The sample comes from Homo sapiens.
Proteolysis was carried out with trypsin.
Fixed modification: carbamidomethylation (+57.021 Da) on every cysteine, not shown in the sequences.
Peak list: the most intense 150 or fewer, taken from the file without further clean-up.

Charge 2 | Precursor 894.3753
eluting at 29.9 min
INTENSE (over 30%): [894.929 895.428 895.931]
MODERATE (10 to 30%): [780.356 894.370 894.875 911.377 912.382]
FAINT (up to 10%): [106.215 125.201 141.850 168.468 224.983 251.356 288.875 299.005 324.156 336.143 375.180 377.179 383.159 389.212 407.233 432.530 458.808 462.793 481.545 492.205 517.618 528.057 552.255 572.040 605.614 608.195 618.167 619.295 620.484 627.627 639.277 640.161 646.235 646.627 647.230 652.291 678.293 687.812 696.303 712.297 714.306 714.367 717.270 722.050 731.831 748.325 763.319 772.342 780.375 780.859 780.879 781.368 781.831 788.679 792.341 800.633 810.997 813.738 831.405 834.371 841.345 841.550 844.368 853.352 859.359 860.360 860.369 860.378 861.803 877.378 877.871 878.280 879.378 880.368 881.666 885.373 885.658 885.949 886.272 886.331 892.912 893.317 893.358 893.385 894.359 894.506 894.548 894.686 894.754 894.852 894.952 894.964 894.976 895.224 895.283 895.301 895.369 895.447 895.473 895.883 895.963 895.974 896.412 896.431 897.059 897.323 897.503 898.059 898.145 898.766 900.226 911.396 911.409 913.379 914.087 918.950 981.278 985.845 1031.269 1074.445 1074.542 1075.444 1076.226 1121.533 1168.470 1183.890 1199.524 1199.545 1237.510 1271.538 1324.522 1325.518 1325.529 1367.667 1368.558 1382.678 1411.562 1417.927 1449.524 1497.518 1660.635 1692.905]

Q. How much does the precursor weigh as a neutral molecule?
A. The value is 1786.736 Da, the product of (m/z − 1.00728) and 2.

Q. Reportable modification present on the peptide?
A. Yes, specifically phosphorylation on Y15.

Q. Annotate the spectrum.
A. 377.179 -> b4 | 646.235 -> y6 | 696.303 -> b7-H2O | 714.306 -> b7 | 717.270 -> y7 | 792.341 -> y15²⁺ | 859.359 -> b8-H2O | 877.378 -> b8 | 885.373 -> prec-H2O²⁺ | 894.370 -> prec²⁺ | 911.377 -> y9 | 912.382 -> y9 M+1 | 913.379 -> y9 M+2 | 1074.445 -> y10 | 1199.545 -> b12 | 1237.510 -> y11 | 1324.522 -> y12 | 1325.518 -> y12 M+1 | 1325.529 -> y12 M+1 | 1411.562 -> y13

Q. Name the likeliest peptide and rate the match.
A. GFATSSYYPPAGGGY[+79.9663]GR
Conf.: very high, 99%

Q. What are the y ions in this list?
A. y6, y7, y9, y10, y11, y12, y13 and y15.

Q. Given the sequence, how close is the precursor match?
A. A theoretical m/z of 894.3749 puts the error at +0.5 ppm.

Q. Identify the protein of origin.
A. Homeobox protein Hox-B6 (HOXB6, P17509), residues 52 to 68.